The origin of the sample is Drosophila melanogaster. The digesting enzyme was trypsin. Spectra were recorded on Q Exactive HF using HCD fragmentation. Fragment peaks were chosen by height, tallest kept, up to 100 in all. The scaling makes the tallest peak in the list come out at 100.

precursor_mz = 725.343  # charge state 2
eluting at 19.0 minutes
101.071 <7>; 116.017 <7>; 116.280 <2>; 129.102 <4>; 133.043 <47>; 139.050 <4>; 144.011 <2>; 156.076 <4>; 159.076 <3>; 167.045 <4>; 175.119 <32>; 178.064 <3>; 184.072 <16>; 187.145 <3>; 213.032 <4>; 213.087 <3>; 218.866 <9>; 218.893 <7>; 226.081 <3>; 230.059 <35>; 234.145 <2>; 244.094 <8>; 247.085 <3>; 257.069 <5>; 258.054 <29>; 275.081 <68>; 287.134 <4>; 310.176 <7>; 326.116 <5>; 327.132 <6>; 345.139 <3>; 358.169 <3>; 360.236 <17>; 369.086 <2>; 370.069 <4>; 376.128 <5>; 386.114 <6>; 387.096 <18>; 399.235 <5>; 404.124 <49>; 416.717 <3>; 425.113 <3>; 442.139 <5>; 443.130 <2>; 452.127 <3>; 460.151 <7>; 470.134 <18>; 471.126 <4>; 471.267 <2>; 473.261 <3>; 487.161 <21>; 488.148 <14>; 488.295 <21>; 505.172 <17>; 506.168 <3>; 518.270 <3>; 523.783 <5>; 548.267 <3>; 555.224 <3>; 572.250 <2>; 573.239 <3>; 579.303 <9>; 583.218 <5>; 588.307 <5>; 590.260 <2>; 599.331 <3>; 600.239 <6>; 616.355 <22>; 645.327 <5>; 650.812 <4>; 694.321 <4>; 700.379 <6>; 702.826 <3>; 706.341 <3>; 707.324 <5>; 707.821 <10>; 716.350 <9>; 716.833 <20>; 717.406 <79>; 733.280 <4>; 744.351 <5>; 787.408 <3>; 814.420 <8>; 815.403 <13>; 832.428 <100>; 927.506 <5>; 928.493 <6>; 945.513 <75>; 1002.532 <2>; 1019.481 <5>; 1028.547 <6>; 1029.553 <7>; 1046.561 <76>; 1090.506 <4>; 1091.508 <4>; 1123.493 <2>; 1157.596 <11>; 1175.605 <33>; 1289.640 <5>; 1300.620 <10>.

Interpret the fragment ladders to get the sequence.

Neutral mass 1448.671 Da (precursor m/z 725.343, 2+).

Take water plus a proton (19.018) as the start and read the y series from the C-terminus:
y1 175.119: +156.101 = R
y2 360.236: +185.117 = K(+57.02)
y3 488.295: +128.059 = Q
y4 616.355: +128.060 = Q
y5 717.406: +101.051 = T
y6 832.428: +115.022 = D
y7 945.513: +113.085 = L/I
y8 1046.561: +101.048 = T
y9 1175.605: +129.044 = E
y10 1289.640: +114.035 = N
From the final y ion to the full peptide (MH+): 160.04 = C(+57.02)

b ladder as read from the N-terminus, with a proton (1.007) as the base:
b2 275.081: +274.074 = tentatively C(+57.02) + N, order unknown
b3 404.124: +129.043 = E
b4 505.172: +101.048 = T
b6 733.280: +228.108 = tentatively D + L/I, or E + V, or M + P, order unknown

Matched to C[+57.0215]NETLDTQQK[+57.0215]R, 1448.668 Da calc. The masses do not tell L from I, so that choice is not read from the ladders.

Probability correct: 90%
Assignments: 101.071 Q immonium, 133.043 a1, 175.119 y1, 226.081 int(NE-H2O), 244.094 int(NE), 247.085 a2, 257.069 b2-H2O, 258.054 b2-NH3, 275.081 b2, 327.132 int(NET-H2O), 345.139 int(NET), 360.236 y2, 376.128 a3, 386.114 b3-H2O, 387.096 b3-NH3, 404.124 b3, 416.717 y6++, 471.267 y3-NH3, 473.261 y7++, 487.161 b4-H2O, 488.148 b4-NH3, 488.295 y3, 505.172 b4, 523.783 y8++, 579.303 y9-H2O++, 588.307 y9++, 599.331 y4-NH3, 616.355 y4, 645.327 y10++, 700.379 y5-NH3, 716.833 p-NH3++, 717.406 y5, 733.280 b6, 814.420 y6-H2O, 815.403 y6-NH3, 832.428 y6, 927.506 y7-H2O, 928.493 y7-NH3, 945.513 y7, 1028.547 y8-H2O, 1029.553 y8-H2O iso1, 1046.561 y8, 1157.596 y9-H2O, 1175.605 y9, 1289.640 y10